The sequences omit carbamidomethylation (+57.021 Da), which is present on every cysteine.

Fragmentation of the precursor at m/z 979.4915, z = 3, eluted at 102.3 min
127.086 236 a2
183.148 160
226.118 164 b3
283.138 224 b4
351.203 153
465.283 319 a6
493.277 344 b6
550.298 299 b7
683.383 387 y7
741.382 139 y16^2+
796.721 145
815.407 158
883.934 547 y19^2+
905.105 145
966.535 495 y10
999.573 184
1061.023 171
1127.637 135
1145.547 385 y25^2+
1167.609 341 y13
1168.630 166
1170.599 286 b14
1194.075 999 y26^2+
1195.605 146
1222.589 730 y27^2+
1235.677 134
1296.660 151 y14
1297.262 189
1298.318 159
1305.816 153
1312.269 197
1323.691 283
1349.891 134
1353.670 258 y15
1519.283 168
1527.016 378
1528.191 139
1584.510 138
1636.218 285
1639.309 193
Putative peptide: GPAGPIGPP[Oxidation]GPAGQP[Oxidation]GDKGEGGSP[Oxidation]GLP[Oxidation]GIAGPR
Match confidence: 0.35
Other possibilities: none of these 0.65

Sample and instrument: Protease for the digest: trypsin. The spectra were recorded on LTQ Orbitrap Velos.